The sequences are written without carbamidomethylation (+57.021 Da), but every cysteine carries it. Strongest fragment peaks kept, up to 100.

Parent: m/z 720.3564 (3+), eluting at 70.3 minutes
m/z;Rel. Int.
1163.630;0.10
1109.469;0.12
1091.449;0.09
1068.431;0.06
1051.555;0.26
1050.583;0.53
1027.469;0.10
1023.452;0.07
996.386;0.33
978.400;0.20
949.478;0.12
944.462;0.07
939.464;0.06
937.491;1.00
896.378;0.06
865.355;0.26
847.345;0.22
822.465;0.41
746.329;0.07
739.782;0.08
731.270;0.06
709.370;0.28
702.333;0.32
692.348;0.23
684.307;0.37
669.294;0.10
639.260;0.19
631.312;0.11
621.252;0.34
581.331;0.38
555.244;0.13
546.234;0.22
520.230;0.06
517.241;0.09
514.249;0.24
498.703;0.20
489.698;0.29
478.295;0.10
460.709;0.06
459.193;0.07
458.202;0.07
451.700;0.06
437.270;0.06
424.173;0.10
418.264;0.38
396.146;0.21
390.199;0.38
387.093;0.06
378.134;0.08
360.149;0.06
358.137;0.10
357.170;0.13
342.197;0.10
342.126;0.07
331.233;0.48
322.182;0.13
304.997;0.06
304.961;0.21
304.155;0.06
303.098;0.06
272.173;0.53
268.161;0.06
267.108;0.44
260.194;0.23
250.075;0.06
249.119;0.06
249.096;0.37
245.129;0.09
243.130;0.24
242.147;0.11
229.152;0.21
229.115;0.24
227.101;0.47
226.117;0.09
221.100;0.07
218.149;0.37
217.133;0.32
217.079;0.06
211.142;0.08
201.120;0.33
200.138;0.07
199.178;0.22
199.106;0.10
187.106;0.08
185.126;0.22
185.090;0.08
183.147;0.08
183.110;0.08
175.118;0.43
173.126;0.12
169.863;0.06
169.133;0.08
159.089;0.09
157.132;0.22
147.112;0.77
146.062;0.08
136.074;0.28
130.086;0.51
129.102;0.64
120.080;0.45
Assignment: EHEKDPEMLIDLQYSLAK, very high
PTMs: none
Chemical formula: C95H151N23O32S
Error: -6.6 ppm
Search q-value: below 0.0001
Source protein: Dedicator of cytokinesis protein 11 (Dock11, A2AF47)
Taxon: Mus musculus
Neutral mass: 2158.047 Da
Residues whose order the peaks leave open: E1-H2, K4-D5, P6-E7
Fragment annotation: 129.102 -> y1-H2O, 130.086 -> y1-NH3, 136.074 -> Y immonium, 147.112 -> y1, 157.132 -> LA-CO internal, 185.126 -> LA internal, 199.106 -> PE-CO internal, 200.138 -> y2-H2O, 201.120 -> y2-NH3, 217.133 -> ML-CO internal, 218.149 -> y2, 227.101 -> PE internal, 229.115 -> ID internal, 242.147 -> LQ internal, 245.129 -> ML internal, 249.096 -> b2-H2O, 267.108 -> b2, 331.233 -> y3, 342.126 -> DPE internal, 342.197 -> LID internal, 360.149 -> b6-NH3++, 378.134 -> b3-H2O, 396.146 -> b3, 418.264 -> y4, 424.173 -> b7-H2O++, 489.698 -> b8-H2O++, 498.703 -> b8++, 546.234 -> b9-H2O++, 555.244 -> b9++, 581.331 -> y5, 621.252 -> b5-H2O, 639.260 -> b5, 669.294 -> b11++, 692.348 -> y6-NH3, 709.370 -> y6, 822.465 -> y7, 847.345 -> b7-H2O, 865.355 -> b7, 937.491 -> y8, 978.400 -> b8-H2O, 996.386 -> b8, 1050.583 -> y9, 1109.469 -> b9

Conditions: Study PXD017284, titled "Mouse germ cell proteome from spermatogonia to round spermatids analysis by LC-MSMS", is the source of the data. The sample material stems from Mus musculus. Sample conditions: material: male germ cells; fraction: fraction 1. Enzyme: trypsin. How were the spectra acquired? On Q Exactive HF, using HCD.